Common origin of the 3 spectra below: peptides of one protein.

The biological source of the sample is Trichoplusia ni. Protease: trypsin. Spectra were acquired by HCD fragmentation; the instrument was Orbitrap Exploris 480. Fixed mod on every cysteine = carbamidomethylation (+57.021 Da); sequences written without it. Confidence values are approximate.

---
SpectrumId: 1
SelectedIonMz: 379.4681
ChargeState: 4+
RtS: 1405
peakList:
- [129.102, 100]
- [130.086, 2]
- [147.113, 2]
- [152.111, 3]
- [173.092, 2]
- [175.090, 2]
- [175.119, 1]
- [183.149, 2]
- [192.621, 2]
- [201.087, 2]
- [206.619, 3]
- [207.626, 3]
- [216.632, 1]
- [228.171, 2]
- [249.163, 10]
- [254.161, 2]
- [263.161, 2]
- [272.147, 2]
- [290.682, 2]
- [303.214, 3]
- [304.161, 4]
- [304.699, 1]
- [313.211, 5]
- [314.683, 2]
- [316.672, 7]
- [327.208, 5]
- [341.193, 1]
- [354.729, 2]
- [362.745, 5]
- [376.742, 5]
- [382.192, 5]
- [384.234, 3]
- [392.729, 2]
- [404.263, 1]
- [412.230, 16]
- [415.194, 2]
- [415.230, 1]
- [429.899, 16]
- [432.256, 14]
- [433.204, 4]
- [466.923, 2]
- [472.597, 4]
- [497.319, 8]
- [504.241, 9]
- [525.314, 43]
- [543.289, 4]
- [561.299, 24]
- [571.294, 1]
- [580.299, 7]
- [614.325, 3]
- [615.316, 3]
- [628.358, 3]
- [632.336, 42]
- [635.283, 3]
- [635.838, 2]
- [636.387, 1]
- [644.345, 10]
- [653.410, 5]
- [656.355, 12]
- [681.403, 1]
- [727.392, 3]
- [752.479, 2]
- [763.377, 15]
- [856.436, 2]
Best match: VKPRSALMAEERK, probability 99%
Fragment assignments: {"129.102": "y1-H2O", "130.086": "y1-NH3", "147.113": "y1", "152.111": "y2++", "207.626": "y3-H2O++", "216.632": "y3++", "228.171": "b2", "272.147": "y4-H2O++", "303.214": "y2", "316.672": "y5++", "341.193": "internal PRS", "376.742": "b7++", "382.192": "y6++", "412.230": "internal PRSA", "415.194": "internal EER", "415.230": "y3-NH3", "429.899": "y11+++", "432.256": "y3", "472.597": "y12+++", "525.314": "internal PRSAL", "543.289": "y4-H2O", "561.299": "y4", "614.325": "y5-H2O", "632.336": "y5", "635.838": "y11-NH3++", "644.345": "y11++", "656.355": "internal PRSALM", "752.479": "b7", "763.377": "y6"}

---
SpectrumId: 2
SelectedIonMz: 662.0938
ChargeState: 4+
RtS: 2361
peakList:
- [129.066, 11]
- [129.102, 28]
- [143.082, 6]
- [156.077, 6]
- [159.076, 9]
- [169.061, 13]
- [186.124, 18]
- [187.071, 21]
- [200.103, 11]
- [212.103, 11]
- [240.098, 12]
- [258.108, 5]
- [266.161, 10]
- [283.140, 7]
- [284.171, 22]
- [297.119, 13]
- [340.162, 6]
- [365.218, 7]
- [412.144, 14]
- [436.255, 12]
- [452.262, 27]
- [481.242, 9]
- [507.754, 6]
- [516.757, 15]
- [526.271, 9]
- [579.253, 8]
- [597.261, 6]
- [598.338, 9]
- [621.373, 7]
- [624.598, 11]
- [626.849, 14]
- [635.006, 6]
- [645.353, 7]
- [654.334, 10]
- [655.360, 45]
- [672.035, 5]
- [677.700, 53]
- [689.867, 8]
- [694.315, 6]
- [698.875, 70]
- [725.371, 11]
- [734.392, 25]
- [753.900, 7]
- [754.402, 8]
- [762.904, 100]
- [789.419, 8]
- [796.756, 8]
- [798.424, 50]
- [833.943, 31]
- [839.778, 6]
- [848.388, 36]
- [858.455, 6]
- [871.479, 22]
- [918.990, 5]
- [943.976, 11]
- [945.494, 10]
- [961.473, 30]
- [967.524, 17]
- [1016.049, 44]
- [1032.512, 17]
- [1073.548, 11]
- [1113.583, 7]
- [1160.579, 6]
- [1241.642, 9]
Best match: EGAGDGKPPGLAAGASGGPARPPPQPAHK, probability 99%
Fragment assignments: {"129.066": "internal GA", "129.102": "y1-H2O", "143.082": "internal AA", "159.076": "a2", "169.061": "b2-H2O", "186.124": "internal GK", "187.071": "b2", "200.103": "internal AAG", "212.103": "internal GGP", "240.098": "b3-H2O", "258.108": "b3", "266.161": "y2-H2O", "283.140": "internal GGPA", "284.171": "y2", "297.119": "b4-H2O", "365.218": "internal PPGL", "412.144": "b5-H2O", "436.255": "internal PPGLA", "452.262": "y4", "481.242": "b11-H2O++", "516.757": "b12-H2O++", "597.261": "b7-H2O", "598.338": "y11++", "626.849": "y12++", "645.353": "y21+++", "655.360": "y13++", "677.700": "y22+++", "689.867": "y14-H2O++", "694.315": "b8-H2O", "698.875": "y14++", "734.392": "y15++", "753.900": "y16-H2O++", "754.402": "y16-H2O++ isotope", "762.904": "y16++", "789.419": "y17-H2O++", "796.756": "y26+++", "798.424": "y17++", "833.943": "y18++", "848.388": "b10-H2O", "871.479": "y8", "918.990": "y20++", "961.473": "b11-H2O", "967.524": "y21++", "1016.049": "y22++", "1032.512": "b12-H2O", "1160.579": "b14-H2O"}

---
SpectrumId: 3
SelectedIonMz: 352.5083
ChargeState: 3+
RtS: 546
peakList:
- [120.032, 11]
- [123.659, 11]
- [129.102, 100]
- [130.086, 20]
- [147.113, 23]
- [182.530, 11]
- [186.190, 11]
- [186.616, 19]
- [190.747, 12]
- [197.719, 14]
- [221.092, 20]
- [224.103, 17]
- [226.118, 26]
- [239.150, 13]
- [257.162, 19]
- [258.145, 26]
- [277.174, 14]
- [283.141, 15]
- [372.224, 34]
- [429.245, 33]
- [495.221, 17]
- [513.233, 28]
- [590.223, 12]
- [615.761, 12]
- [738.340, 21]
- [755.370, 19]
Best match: DGKPDNGPQK, probability 99%
Fragment assignments: {"129.102": "y1-H2O", "130.086": "y1-NH3", "147.113": "y1", "186.616": "y3++", "226.118": "internal PQ", "257.162": "y2-H2O", "258.145": "y2-NH3", "283.141": "b3-H2O", "372.224": "y3", "429.245": "y4", "495.221": "b5-H2O", "513.233": "b5", "738.340": "y7-NH3", "755.370": "y7"}

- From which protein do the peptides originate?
  Zinc finger protein 608-like isoform X1 (LOC113505134, A0A7E5WT87).

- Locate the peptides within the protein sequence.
  VKPRSALMAEERK (575-587), DGKPDNGPQK (681-690), EGAGDGKPPGLAAGASGGPARPPPQPAHK (800-828).

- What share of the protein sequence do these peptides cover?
  52 out of 1025 residues (5%).